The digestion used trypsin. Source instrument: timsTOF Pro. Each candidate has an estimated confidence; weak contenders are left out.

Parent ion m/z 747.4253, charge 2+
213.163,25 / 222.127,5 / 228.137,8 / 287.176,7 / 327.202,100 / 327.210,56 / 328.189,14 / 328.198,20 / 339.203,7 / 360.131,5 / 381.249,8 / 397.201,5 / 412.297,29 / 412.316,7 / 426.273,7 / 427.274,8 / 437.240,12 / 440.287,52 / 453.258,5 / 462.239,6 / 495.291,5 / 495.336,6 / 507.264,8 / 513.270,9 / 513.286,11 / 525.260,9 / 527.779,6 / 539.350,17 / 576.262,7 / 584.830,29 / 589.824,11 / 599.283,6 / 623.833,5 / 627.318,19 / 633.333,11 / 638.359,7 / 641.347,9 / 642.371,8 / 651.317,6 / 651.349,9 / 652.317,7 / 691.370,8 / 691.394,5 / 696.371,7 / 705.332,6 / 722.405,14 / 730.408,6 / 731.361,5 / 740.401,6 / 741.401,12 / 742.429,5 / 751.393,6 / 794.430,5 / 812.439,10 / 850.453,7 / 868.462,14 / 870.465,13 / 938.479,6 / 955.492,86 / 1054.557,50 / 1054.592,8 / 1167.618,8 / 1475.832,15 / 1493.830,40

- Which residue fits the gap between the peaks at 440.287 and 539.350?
  Subtraction gives 99.063, which matches the residue mass of valine (V) (99.068).

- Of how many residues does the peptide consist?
  15 residues.

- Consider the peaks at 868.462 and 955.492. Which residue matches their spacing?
  The distance between the peaks is 87.030, which fits the residue mass of serine (S), 87.032.

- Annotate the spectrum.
  327.202: b3, 955.492: y10, 440.287: b4, 1054.557: y11, 1493.830: precursor, 213.163: b2, 627.318: y6, 539.350: b5, 868.462: y9, 641.347: y13²⁺, 850.453: y9-H2O, 287.176: y3-H2O, 527.779: y11²⁺, 740.401: y7, 938.479: y10-NH3

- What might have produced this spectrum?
  IVNIVSGALNHAASK
Confidence: 99%
Alternative assignments: none

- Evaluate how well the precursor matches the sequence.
  Theoretical m/z = 747.4254, thus error = -0.1 ppm.

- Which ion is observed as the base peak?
  The ion observed at m/z 327.202 is b3. It represents the first 3 residues (IVN), charge 1+.